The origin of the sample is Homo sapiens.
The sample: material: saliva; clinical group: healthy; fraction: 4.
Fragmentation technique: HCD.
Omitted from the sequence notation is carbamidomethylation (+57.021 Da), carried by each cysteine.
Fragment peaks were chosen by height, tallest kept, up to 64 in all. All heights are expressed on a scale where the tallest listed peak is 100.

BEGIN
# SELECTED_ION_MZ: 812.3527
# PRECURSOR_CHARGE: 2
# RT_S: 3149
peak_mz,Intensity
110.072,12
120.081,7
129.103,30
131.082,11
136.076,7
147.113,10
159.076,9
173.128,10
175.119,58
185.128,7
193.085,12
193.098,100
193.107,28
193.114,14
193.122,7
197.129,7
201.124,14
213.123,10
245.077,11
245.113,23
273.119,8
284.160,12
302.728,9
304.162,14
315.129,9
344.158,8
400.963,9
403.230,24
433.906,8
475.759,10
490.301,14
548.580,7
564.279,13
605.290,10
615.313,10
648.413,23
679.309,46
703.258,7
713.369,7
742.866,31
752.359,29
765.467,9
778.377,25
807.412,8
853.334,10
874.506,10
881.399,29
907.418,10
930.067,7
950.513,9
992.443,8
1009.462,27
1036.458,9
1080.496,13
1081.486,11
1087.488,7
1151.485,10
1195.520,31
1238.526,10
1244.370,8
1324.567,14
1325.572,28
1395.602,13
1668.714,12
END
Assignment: [Carbamyl]-ANAEDAQEFSDVER [fairly high]
PTMs: carbamylation on the N-terminus | Molecular formula: C65H98N20O29 | Theoretical neutral mass: 1622.6809 Da | From protein: Protein S100-A14 (S100A14, Q9HCY8) | Residues: 7-20 | Taxon: Homo sapiens | Measured neutral mass: 1622.691 Da | Order not fixed by the main ion series: A1-N2, S10-D11
Matched peaks: 120.081 = imm F; 175.119 = y1; 304.162 = y2; 315.129 = internal NAE; 403.230 = y3; 605.290 = y5; 752.359 = y6; 881.399 = y7; 1009.462 = y8; 1080.496 = y9; 1195.520 = y10; 1324.567 = y11; 1395.602 = y12